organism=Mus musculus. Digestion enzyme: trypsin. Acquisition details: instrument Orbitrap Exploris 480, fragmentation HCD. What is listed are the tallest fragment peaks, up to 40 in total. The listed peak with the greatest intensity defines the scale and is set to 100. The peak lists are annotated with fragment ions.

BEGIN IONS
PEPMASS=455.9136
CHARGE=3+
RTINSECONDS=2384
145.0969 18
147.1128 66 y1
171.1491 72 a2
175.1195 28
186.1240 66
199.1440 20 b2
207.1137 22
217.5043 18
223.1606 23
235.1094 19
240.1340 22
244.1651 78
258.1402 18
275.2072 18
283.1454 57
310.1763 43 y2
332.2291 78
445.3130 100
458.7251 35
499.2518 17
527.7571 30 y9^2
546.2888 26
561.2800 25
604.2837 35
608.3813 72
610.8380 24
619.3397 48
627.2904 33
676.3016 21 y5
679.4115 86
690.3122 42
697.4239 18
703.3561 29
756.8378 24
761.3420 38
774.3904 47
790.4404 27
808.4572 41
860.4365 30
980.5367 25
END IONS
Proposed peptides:
1) VVIGHAIHNDYK [0.99]
PTMs: none | Elemental formula: C62H96N18O17 | Intensity explained: 16% | Bonds covered: 5 of 11 | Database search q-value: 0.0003 | Protein: Interferon-stimulated 20 kDa exonuclease-like 2 (Isg20l2, Q3U1G5) | Position in protein: 273-284 | Species: Mus musculus | Neutral mass: 1364.719 Da
Probably mixed in: MKETAEAYLGKK (3+, m/z 456.91): 275.2072 [y2]; 332.2291 [y3]; 445.3130 [y4]; 608.3813 [y5]; 679.4115 [y6]; 690.3122 [b6]; 808.4572 [y7]; 980.5367 [y9]